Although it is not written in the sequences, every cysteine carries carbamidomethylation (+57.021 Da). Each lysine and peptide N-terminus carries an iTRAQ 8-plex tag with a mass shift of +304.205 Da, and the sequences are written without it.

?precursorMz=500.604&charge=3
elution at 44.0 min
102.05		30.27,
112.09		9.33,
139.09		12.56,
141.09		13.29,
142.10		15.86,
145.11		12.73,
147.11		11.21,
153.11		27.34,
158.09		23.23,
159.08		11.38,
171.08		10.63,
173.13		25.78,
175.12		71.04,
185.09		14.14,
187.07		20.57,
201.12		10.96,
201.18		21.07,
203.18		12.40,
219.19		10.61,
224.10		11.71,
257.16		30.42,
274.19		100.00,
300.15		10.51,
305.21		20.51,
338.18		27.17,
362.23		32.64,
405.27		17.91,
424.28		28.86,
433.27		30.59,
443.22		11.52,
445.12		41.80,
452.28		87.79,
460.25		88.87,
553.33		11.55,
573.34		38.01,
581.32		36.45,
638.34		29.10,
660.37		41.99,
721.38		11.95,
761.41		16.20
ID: FEGTTSLGEVR (99%)
PTMs: only the fixed ones | Elemental formula: C58[13C]7H106N17[15N]O22 | Explained intensity: 70% | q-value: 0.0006 | Order taken from the database: G8-E9
Peak assignments:
ion	m/z
y1	175.12
y2	274.19
y4	460.25
y5	573.34
y6	660.37
y7	761.41
b1	452.28
b2	581.32
b3	638.34
y1-NH3	158.09
y2-NH3	257.16
y4-NH3	443.22
b4-H2O	721.38
a1	424.28
a2	553.33
int GT	159.08
int SL-CO	173.13
int EG	187.07
int SL	201.12
int LGE	300.15
imm. E	102.05
imm. R-NH3	112.09
tag ion	305.21

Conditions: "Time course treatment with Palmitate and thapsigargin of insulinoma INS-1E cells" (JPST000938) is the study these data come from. The analysed material came from Rattus rattus. The sample: material: INS-1E insulinoma cells; strain: INS-1E. The proteins had been digested by trypsin. Fragmentation: HCD; instrument: LTQ Orbitrap Velos.